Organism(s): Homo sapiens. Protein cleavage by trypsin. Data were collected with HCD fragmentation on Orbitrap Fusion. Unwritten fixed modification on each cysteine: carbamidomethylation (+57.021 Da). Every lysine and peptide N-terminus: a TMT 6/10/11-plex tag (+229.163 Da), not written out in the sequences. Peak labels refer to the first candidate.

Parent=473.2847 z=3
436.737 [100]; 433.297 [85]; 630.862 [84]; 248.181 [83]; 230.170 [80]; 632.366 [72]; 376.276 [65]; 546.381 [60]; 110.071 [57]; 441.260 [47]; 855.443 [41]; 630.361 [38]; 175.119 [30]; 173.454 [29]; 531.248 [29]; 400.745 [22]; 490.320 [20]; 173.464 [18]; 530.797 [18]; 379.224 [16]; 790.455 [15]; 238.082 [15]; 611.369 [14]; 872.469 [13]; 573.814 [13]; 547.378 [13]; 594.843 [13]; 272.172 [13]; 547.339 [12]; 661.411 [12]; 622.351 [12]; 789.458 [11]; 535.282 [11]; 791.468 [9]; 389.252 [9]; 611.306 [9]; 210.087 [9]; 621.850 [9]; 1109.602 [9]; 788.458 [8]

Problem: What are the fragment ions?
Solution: {"y(1) +K": 376.276, "y(2) +G": 433.297, "y(3) +I": 546.381, "y(4) +D": 661.411, "y(5) +E": 790.455, "b(4)^2+": 379.224, "b(5) +D": 872.469, "b(5)^2+": 436.737, "b(3)-17": 611.369, "b(5)-17": 855.443, "tag ion": 230.170}

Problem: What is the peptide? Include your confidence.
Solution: LREEDIGK (confidence 0.99)

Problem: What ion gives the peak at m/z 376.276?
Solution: What appears at m/z 376.276 is y(1), namely the last residue (K), charge 1+.

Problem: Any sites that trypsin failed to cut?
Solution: 1 left uncut: after R2.

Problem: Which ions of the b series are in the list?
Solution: b4 and b5.